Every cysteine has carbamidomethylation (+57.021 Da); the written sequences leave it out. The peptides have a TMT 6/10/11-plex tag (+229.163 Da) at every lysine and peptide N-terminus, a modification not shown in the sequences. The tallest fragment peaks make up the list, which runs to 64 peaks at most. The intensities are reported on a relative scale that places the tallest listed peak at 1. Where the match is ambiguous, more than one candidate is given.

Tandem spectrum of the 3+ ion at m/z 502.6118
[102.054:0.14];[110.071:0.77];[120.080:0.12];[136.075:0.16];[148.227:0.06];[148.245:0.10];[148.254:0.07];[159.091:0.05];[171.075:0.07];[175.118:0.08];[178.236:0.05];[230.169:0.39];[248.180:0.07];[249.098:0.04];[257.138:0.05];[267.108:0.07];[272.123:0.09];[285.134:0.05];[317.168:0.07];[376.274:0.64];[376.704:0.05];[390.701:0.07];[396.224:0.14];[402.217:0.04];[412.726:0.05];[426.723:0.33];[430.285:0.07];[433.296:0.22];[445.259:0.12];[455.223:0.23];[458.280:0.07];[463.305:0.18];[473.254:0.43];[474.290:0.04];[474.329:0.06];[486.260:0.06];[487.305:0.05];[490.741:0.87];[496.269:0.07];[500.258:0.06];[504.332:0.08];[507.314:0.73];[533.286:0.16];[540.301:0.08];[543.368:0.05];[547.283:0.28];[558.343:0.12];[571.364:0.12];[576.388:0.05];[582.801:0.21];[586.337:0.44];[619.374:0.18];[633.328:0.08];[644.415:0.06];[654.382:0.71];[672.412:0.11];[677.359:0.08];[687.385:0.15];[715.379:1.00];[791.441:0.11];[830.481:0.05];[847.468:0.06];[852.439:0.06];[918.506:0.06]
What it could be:
1) DGAIEHFMK (prob. 0.99)
Molecular formula: C62[13C]8H110N14[15N]2O18S | Source protein: Poly [ADP-ribose] polymerase (PARP1, A0ABI7WKR3) | Protein positions: 820-828
Annotated peaks:
[102.054:0.14] (immonium E);[110.071:0.77] (immonium H);[120.080:0.12] (immonium F);[136.075:0.16] (unknown);[148.227:0.06] (unknown);[148.245:0.10] (unknown);[148.254:0.07] (unknown);[159.091:0.05] (unknown);[171.075:0.07] (unknown);[175.118:0.08] (unknown);[178.236:0.05] (unknown);[230.169:0.39] (intact tag);[248.180:0.07] (unknown);[249.098:0.04] (int EH-H2O);[257.138:0.05] (int HF-CO);[267.108:0.07] (int EH);[272.123:0.09] (unknown);[285.134:0.05] (int HF);[317.168:0.07] (unknown);[376.274:0.64] (y1);[376.704:0.05] (unknown);[390.701:0.07] (unknown);[396.224:0.14] (y4 2+);[402.217:0.04] (b2);[412.726:0.05] (unknown);[426.723:0.33] (b6 2+);[430.285:0.07] (unknown);[433.296:0.22] (unknown);[445.259:0.12] (a3);[455.223:0.23] (unknown);[458.280:0.07] (unknown);[463.305:0.18] (unknown);[473.254:0.43] (b3);[474.290:0.04] (unknown);[474.329:0.06] (unknown);[486.260:0.06] (unknown);[487.305:0.05] (unknown);[490.741:0.87] (unknown);[496.269:0.07] (unknown);[500.258:0.06] (b7 2+);[504.332:0.08] (unknown);[507.314:0.73] (y2);[533.286:0.16] (unknown);[540.301:0.08] (unknown);[543.368:0.05] (unknown);[547.283:0.28] (unknown);[558.343:0.12] (a4);[571.364:0.12] (unknown);[576.388:0.05] (unknown);[582.801:0.21] (unknown);[586.337:0.44] (b4);[619.374:0.18] (unknown);[633.328:0.08] (unknown);[644.415:0.06] (unknown);[654.382:0.71] (y3);[672.412:0.11] (unknown);[677.359:0.08] (unknown);[687.385:0.15] (a5);[715.379:1.00] (b5);[791.441:0.11] (y4);[830.481:0.05] (unknown);[847.468:0.06] (unknown);[852.439:0.06] (b6);[918.506:0.06] (unknown)

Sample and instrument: Source species: Felis catus. Sample conditions: material: kidney cortex. Proteins were cut into peptides with trypsin. Acquisition was done on Orbitrap Fusion Lumos.